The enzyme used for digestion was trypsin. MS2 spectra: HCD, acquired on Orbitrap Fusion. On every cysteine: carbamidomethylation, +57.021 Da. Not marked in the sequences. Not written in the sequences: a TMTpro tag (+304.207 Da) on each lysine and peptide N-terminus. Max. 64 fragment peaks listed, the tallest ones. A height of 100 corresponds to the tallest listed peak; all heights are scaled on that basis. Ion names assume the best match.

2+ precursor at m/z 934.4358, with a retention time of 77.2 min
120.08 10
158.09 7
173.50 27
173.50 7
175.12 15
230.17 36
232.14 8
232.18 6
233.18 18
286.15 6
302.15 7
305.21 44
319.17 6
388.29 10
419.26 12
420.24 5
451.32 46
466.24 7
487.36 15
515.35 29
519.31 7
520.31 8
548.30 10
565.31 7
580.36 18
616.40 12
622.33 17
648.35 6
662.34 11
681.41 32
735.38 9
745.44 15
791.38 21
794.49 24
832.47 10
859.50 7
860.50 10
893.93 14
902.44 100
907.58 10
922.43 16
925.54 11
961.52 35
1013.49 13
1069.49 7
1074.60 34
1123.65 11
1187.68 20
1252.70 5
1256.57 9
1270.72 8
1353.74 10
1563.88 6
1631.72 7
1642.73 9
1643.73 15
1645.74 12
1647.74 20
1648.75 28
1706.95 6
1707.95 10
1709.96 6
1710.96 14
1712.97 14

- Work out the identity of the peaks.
  imm. F (120.08) | y1-NH3 (158.09) | y1 (175.12) | y2 (232.14) | y3-NH3 (302.15) | cleaved tag (305.21) | y3 (319.17) | b1 (419.26) | y4 (466.24) | a2 (520.31) | b2 (548.30) | y5 (565.31) | y6-CH4SO (648.35) | b3 (662.34) | y7-CH4SO (735.38) | b4 (791.38) | prec-CH4SO^2 (902.44) | b5 (922.43) | y9-CH4SO (1013.49) | b6 (1069.49) | y11-CH4SO (1256.57)

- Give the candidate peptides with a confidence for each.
  NENEMFSM(ox)VFSGR, near certain

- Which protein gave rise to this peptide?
  V-type proton ATPase 116 kDa subunit a 1 (Atp6v0a1, P25286), residues 435 to 447.

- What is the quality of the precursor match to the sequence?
  The theoretical m/z is 934.4355, which gives an error of +0.3 ppm.